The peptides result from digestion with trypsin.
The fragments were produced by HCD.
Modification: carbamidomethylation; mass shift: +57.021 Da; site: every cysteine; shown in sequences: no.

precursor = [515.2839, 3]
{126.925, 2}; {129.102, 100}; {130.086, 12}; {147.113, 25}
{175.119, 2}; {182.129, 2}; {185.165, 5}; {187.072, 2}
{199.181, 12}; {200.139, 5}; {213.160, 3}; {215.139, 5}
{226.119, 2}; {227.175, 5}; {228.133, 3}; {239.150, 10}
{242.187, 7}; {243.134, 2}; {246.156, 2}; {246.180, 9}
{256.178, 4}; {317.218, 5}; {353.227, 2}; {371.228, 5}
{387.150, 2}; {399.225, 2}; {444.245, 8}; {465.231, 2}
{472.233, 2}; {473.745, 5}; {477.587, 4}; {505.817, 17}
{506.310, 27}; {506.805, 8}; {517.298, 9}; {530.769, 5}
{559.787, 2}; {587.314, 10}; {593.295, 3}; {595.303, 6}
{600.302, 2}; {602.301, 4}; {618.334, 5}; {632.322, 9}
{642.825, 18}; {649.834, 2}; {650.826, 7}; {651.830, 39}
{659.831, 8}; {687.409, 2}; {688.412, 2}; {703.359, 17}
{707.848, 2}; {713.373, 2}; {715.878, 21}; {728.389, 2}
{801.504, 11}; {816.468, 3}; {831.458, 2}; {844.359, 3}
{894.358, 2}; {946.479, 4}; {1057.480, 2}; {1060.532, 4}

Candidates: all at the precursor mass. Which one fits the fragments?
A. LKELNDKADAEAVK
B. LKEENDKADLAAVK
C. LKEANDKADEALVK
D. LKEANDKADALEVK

A - LKELNDKADAEAVK.

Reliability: very high, 99%
Ion assignments: y1-18 129.10 | y12(2+) 651.83 | y1 147.11 | y13(2+) 715.88 | y12-18(2+) 642.83 | y7 703.36 | y1-17 130.09 | y11(2+) 587.31 | y6 632.32 | y2 246.18 | y5 517.30 | b2 242.19 | y10(2+) 530.77 | int. EL-28 215.14 | y3 317.22 | b3 371.23 | y9(2+) 473.75 | int. KA 200.14 | y9 946.48 | y10 1060.53 | y13(3+) 477.59 | int. LN 228.13 | y9-17(2+) 465.23 | int. AD 187.07 | y8 831.46 | b12(2+) 649.83 | int. ADAE 387.15 | int. EL 243.13 | b6 713.37